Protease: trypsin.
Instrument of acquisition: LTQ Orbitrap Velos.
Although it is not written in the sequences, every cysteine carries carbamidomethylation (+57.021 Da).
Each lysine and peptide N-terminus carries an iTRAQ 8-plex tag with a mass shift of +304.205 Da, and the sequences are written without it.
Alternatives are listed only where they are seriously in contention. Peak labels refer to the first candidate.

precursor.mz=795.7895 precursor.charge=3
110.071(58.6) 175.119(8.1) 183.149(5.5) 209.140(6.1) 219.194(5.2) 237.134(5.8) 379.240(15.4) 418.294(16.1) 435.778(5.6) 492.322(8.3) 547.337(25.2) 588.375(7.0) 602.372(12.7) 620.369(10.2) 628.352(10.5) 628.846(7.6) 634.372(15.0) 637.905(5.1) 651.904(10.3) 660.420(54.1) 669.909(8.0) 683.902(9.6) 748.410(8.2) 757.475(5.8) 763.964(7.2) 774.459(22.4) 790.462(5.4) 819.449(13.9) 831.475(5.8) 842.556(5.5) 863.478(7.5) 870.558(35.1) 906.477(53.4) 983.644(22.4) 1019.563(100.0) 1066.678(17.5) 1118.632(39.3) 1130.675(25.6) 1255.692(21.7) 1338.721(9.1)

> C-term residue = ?
Arginine (R).

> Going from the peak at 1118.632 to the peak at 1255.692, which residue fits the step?
Observed 137.060, residue mass 137.059, matched to histidine (H).

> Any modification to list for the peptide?
Yes, the peptide bears oxidation on M7.

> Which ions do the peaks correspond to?
110.071: H immonium; 175.119: y_1; 209.140: int(HV-CO); 237.134: int(HV); 418.294: b_1; 547.337: b_2; 628.352: y_11^2; 634.372: b_8^2; 660.420: b_3; 683.902: b_9^2; 748.410: y_6; 757.475: b_4; 774.459: parent-CH4SO^3; 819.449: y_7; 831.475: y_15-CH4SO^2; 863.478: y_15^2; 870.558: b_5; 906.477: y_8; 983.644: b_6; 1019.563: y_9; 1066.678: b_7-CH4SO; 1118.632: y_10; 1130.675: b_7; 1255.692: y_11; 1338.721: y_12-CH4SO

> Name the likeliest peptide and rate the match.
* IEIPILM[Oxidation]HVISAQFGLQR	99%

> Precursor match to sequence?
Against the calculated m/z of 795.7925, the error is -3.8 ppm.

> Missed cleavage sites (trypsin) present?
None present.